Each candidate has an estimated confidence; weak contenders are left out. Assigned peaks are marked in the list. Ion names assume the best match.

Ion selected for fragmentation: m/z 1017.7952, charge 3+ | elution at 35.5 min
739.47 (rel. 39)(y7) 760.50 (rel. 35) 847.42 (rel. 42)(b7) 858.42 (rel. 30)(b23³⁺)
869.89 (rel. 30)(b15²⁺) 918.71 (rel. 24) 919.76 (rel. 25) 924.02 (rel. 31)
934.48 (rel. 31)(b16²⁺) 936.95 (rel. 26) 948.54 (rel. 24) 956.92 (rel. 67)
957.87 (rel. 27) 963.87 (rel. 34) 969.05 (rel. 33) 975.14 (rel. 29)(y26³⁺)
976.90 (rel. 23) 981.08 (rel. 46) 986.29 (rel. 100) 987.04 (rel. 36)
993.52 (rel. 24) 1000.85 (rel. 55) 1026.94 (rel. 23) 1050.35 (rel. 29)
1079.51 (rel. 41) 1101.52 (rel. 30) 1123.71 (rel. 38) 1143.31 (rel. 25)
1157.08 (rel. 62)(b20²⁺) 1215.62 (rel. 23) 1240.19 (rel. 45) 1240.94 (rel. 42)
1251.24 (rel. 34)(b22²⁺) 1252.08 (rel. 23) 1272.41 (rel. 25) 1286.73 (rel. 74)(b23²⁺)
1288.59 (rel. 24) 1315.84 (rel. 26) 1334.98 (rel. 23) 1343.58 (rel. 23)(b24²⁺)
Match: KSEEEEDASKDTYIIEC[+57.0215]EGVGMANPHL, fairly confident, 90%
Chemical formula: C127H199N33O50S2; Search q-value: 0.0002; Protein: RNA 3'-terminal phosphate cyclase (Rtca, A0A8I6AF49); Residues: 340-366; Organism: Rattus norvegicus

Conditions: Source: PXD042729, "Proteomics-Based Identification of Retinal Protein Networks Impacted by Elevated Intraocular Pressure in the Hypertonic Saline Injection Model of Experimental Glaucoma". Sample from Rattus norvegicus. Recorded for this sample: strain: Brown Norway; material: retina. Proteins were digested with trypsin. Tandem mass spectra were obtained on LTQ Orbitrap Velos. Fragment tolerance: 0.5 m/z.